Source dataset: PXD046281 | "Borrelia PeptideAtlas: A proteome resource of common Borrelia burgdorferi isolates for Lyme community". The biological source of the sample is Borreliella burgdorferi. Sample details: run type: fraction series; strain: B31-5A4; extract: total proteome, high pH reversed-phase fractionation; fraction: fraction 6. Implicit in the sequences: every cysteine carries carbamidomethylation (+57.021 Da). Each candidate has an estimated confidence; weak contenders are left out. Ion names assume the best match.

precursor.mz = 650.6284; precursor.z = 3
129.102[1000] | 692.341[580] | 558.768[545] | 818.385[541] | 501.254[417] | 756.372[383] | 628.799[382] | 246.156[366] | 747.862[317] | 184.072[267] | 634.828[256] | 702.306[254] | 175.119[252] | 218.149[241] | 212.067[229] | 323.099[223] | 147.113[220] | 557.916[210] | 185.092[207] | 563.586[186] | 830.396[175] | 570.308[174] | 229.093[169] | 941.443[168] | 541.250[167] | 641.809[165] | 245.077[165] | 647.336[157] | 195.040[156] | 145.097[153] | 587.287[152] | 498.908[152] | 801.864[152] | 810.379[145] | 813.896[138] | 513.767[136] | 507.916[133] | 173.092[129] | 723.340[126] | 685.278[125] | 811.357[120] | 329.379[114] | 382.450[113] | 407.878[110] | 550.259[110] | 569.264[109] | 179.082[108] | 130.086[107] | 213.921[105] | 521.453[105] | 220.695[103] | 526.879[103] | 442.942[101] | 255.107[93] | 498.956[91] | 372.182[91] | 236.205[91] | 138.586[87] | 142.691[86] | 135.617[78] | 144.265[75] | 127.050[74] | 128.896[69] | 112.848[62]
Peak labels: -
Proposed sequence: no reliable match
Measured neutral mass: 1948.863 Da